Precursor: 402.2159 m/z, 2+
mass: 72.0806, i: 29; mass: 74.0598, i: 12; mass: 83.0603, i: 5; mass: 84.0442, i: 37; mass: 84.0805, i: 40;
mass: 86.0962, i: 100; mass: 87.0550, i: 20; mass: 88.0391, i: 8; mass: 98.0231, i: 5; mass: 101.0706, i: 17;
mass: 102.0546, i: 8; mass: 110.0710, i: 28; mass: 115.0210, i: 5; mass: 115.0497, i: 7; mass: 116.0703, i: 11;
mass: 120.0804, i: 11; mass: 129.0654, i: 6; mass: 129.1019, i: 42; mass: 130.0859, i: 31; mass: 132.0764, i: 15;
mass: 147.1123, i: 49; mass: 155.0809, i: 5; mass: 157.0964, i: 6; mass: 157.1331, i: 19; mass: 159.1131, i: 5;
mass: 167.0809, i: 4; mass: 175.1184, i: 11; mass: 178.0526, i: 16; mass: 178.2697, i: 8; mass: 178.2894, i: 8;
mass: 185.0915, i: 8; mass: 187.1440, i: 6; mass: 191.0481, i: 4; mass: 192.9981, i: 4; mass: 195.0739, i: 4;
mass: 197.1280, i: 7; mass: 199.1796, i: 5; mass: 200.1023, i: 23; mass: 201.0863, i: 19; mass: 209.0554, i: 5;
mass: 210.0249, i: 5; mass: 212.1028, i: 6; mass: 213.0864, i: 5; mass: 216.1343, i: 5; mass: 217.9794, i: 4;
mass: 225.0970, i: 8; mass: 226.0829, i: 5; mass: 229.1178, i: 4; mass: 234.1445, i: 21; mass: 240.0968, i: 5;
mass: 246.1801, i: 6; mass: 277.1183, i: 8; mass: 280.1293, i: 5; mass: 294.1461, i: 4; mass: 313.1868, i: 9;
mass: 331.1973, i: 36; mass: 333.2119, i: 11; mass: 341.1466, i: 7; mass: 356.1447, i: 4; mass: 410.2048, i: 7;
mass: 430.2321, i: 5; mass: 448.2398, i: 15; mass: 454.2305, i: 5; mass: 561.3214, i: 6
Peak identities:
72.0806 → V immonium
84.0442 → Q-NH3 immonium
84.0805 → K-NH3 immonium
86.0962 → L/I immonium
87.0550 → a1
88.0391 → D immonium
101.0706 → Q immonium
129.1019 → y1-H2O
130.0859 → y1-NH3
147.1123 → y1
225.0970 → b2-H2O
226.0829 → b2-NH3
246.1801 → y2
333.2119 → y3
430.2321 → y4-H2O
448.2398 → y4
561.3214 → y5
Best hit: NQIDSVK (firm, 99%)
Mods: none; Molecular formula: C33H58N10O13; Explained intensity: 50%; Bond coverage: 5 of 6; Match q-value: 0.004; Protein match: Alpha-2-HS-glycoprotein (AHSG, P12763); Position in protein: 61-67; Observed mass: 802.417 Da

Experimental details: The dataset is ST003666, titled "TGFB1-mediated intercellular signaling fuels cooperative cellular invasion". Biological source: Homo sapiens. Experimental condition: material: conditioned medium; strain: leader subpopulation. Protease used: trypsin. Instrument used: Thermo Orbitrap Fusion Lumos Tribrid. Fragmentation used: HCD.